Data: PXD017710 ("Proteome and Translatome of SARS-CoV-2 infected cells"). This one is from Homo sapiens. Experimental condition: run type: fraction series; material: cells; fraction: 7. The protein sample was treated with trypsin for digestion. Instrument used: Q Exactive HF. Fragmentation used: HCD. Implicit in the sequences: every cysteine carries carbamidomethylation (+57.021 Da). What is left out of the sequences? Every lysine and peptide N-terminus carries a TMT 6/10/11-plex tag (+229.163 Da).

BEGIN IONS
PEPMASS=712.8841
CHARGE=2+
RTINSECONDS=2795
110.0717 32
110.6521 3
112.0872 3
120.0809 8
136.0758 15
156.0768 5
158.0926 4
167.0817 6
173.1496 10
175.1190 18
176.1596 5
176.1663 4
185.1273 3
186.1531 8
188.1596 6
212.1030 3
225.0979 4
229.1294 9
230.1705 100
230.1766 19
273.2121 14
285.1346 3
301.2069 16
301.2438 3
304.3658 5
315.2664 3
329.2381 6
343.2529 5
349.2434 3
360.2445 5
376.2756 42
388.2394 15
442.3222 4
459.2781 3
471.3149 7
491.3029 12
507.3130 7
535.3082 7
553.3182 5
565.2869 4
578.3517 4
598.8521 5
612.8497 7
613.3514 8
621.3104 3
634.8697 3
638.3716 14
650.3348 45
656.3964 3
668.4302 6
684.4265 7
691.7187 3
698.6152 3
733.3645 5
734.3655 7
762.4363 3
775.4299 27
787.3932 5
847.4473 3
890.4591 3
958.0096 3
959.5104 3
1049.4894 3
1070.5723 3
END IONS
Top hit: ASFN[Deamidated]HFDK
P(correct): 99%
PTMs: deamidation on N4; Chemical formula: C60[13C]8H99N13[15N]2O18; Theoretical neutral mass: 1423.7502 Da; Precursor mass error: +2.4 ppm; Share of listed intensity explained: 59%; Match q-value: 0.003; Neutral mass: 1423.754 Da; Order not shown by the fragments: none
Labelled peaks: 230.1705 intact tag, 650.3348 b4, 376.2756 y1, 110.0717 imm. H, 775.4299 y4, 301.2069 b1, 388.2394 b2, 273.2121 a1, 638.3716 y3, 491.3029 y2, 120.0809 imm. F, 507.3130 a3, 535.3082 b3, 787.3932 b5, 360.2445 a2, 890.4591 y5, 1049.4894 b7, 285.1346 internal HF